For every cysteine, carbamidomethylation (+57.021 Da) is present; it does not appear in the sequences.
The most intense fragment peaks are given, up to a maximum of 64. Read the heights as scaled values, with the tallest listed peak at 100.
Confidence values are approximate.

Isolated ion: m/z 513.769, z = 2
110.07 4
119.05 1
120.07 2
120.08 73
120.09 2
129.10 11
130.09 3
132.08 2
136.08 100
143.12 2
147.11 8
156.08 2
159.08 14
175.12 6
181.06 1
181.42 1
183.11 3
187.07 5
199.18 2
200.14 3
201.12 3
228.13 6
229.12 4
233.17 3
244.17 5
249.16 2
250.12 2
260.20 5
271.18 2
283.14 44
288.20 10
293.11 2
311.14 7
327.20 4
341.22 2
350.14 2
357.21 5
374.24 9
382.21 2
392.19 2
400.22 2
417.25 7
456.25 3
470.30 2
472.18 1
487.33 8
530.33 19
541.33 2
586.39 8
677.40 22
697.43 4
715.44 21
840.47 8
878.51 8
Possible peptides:
* DAYFIEIR (secure, 99%)
Modified residues: none | Elemental formula: C48H71N11O14 | Monoisotopic mass: 1025.5182 Da | Residues the ladder does not order: none
Matched peaks:
120.08,immonium F
136.08,immonium Y
159.08,a2
175.12,y1
187.07,b2
271.18,y2-NH3
283.14,internal YF-CO
288.20,y2
311.14,internal YF
350.14,b3
400.22,y3-NH3
417.25,y3
456.25,y7²⁺
530.33,y4
677.40,y5
840.47,y6

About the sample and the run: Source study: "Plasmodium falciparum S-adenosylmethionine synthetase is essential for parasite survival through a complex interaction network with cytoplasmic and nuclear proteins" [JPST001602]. Digested with trypsin. The peptide ions were fragmented by HCD.